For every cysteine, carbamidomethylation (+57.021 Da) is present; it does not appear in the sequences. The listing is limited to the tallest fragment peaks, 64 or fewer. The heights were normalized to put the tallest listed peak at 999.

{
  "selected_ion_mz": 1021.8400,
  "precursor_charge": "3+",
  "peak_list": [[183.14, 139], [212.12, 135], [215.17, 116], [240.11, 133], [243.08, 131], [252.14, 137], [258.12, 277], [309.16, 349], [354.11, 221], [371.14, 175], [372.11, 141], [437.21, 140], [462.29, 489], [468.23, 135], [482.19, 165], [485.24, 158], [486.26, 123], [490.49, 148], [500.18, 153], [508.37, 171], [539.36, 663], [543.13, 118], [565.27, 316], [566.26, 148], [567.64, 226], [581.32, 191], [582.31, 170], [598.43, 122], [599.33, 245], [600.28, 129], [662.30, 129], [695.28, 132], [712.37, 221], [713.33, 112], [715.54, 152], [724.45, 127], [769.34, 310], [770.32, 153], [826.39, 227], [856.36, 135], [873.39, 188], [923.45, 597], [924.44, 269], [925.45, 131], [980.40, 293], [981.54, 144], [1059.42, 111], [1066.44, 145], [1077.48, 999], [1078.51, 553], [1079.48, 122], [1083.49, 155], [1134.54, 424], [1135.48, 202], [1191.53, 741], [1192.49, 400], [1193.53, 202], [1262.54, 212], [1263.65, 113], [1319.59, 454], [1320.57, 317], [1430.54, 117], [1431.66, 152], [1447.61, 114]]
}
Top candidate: ELEQVCNPIISGLYQGAGGPGPGGFGAQGPK[Label:13C(6)15N(2)]
Posterior probability: 99%
Lower-ranked matches: none close
Chemical formula: C128[13C]6H207N35[15N]2O43S
Theoretical neutral mass: 3062.5011 Da
Precursor mass error: -1.0 ppm
Explained intensity: 78%
Bond coverage: 20 of 30
Order not fixed by the main ion series: E1-L2, E3-Q4, C6-I9, I10-Y14, P30-K31
Labelled peaks: 1077.48 = y12, 1191.53 = y14, 539.36 = y12 2+, 923.45 = y10, 1078.51 = y12 isotope, 462.29 = y10 2+, 1319.59 = y16, 1134.54 = y13, 1192.49 = y14 isotope, 309.16 = y3, 1320.57 = y16 isotope, 565.27 = y6, 769.34 = y8, 980.40 = y11, 924.44 = y10 isotope, 599.33 = b5, 826.39 = y9, 712.37 = y7, 354.11 = b3-H2O, 1262.54 = y15, 1135.48 = y13 isotope, 581.32 = b5-H2O, 873.39 = b7 or b15 2+, 508.37 = y5, 482.19 = b4-H2O, 1083.49 = b9, 770.32 = y8 isotope, 500.18 = b4, 566.26 = y6 isotope, 1066.44 = b9-NH3, 981.54 = y11 isotope, 437.21 = y4, 252.14 = y2, 856.36 = b7-NH3, 695.28 = y7-NH3, 243.08 = b2, 600.28 = b5 isotope, 724.45 = y17 2+, 215.17 = a2, 1447.61 = y17, 1263.65 = y15 isotope, 713.33 = y7 isotope, 1059.42 = y12-H2O

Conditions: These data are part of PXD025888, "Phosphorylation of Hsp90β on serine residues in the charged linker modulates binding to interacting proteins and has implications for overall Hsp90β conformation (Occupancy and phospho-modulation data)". Organism of origin: Homo sapiens. MS/MS acquired on Orbitrap Fusion. Low-resolution MS/MS; allow 0.5 m/z on fragment masses.